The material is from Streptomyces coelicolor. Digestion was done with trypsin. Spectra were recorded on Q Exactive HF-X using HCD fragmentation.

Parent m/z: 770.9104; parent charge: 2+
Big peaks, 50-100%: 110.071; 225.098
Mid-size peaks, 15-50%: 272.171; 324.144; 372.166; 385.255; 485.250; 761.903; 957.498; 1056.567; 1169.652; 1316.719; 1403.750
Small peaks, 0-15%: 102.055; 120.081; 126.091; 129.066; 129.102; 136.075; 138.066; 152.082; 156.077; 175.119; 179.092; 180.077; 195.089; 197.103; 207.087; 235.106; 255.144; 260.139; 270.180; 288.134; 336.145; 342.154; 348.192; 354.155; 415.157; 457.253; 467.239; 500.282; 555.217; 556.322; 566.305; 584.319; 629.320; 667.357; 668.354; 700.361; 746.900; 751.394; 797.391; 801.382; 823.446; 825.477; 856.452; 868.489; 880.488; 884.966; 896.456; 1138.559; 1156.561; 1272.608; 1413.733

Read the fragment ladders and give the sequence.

Precursor m/z = 770.9104, charge = 2+, neutral mass = 1539.806 Da.

Reading the y ions from the C-terminus, with water plus a proton (19.018) as the start:
y1 175.119: +156.101 = R
y2 272.171: +97.052 = P
y3 385.255: +113.084 = L/I
y4 500.282: +115.027 = D
y5 629.320: +129.038 = E
y6 700.361: +71.041 = A
y ion 856.452: +156.091 = perhaps R, or G + V (order unknown)
y ion 957.498: +101.046 = T
y ion 1056.567: +99.069 = V
y ion 1169.652: +113.085 = L/I
y ion 1316.719: +147.067 = F
y ion 1403.750: +87.031 = S
End of the y ladder to MH+: 137.06 = H

b ladder as read from the N-terminus, with a proton (1.007) as the base:
b2 225.098: +224.091 = perhaps H + S (order unknown)
b3 372.166: +147.068 = F
b4 485.250: +113.084 = L/I
b5 584.319: +99.069 = V
b ion 1156.561: +572.242 = a gap, left open
Delta mass, final b ion to full peptide (MH+ minus water): 366.24 = a gap, left open

Partial sequence: HSFLVT(156.091 Da)AEDLPR. I and L are not distinguished.

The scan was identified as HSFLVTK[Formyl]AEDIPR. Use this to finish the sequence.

- K[Formyl]: calculated 156.090, observed 156.091
Calculated mass 1539.805 Da; observed 1539.806 Da.

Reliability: good, 90%
Peak annotations: {"175.119": "y1", "272.171": "y2", "385.255": "y3", "500.282": "y4", "629.320": "y5", "700.361": "y6", "856.452": "y7", "957.498": "y8", "1056.567": "y9", "1169.652": "y10", "1316.719": "y11", "1403.750": "y12", "225.098": "b2", "372.166": "b3", "485.250": "b4", "584.319": "b5", "1156.561": "b10", "255.144": "y2-NH3", "207.087": "b2-H2O", "354.155": "b3-H2O", "467.239": "b4-H2O", "566.305": "b5-H2O", "667.357": "b6-H2O", "823.446": "b7-H2O", "1138.559": "b10-H2O", "197.103": "a2", "457.253": "a4", "556.322": "a5", "761.903": "prec-H2O²⁺", "235.106": "internal-SF", "348.192": "internal-SFL", "102.055": "immonium E", "110.071": "immonium H", "120.081": "immonium F"}